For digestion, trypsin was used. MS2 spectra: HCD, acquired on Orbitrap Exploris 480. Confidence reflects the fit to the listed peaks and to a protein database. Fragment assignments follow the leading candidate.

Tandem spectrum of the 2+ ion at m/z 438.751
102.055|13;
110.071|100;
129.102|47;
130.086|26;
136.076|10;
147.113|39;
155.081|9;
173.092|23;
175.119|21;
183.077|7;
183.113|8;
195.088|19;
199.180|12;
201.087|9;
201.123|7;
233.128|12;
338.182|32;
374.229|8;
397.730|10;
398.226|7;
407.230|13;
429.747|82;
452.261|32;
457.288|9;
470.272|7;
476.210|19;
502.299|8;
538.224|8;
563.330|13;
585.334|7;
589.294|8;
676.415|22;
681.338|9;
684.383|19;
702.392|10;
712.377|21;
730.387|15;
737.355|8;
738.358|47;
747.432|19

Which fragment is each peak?
y1 at 147.113 | y3 at 407.230 | y4 at 563.330 | y5 at 676.415 | y6^2+ at 374.229 | b2 at 201.087 | b4 at 470.272 | b6 at 730.387 | y1-H2O at 129.102 | y1-NH3 at 130.086 | b2-H2O at 183.077 | b4-H2O at 452.261 | b6-H2O at 712.377 | a1 at 102.055 | a2 at 173.092 | a6 at 702.392 | precursor-H2O^2+ at 429.747 | imm(Y) at 136.076

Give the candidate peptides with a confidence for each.
#1 EALRPYK, 99%

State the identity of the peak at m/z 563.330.
m/z 563.330 = y4; the last 4 residues (RPYK), charge 1+.

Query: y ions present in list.
y1, y3, y4, y5 and y6.